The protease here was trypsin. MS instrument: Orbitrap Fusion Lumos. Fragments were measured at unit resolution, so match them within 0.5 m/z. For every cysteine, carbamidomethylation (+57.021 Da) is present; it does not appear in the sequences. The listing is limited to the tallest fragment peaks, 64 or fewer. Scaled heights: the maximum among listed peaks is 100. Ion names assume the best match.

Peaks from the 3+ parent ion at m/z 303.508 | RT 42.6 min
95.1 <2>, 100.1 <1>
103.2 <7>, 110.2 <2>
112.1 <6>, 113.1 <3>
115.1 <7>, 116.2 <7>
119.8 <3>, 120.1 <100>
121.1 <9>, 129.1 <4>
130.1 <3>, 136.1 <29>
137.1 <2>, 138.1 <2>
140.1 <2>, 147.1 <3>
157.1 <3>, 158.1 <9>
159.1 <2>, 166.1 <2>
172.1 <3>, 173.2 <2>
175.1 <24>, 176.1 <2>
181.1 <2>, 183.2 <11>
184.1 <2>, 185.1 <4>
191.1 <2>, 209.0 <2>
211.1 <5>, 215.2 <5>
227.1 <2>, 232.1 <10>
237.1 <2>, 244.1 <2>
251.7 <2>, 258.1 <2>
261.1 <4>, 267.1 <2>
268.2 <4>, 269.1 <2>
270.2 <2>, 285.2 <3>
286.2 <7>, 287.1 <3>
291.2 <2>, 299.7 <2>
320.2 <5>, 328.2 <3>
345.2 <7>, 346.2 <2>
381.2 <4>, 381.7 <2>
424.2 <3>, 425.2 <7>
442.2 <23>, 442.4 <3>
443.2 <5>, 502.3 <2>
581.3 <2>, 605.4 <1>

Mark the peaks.
175.1 -> y(1), 232.1 -> y(2), 345.2 -> y(3), 442.2 -> y(4), 158.1 -> y(1)-NH3, 120.1 -> imm F, 136.1 -> imm Y

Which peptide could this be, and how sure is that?
FYRPLGR, 99%

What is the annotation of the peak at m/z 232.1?
It is y(2) at m/z 232.1: the last 2 residues (GR), charge 1+.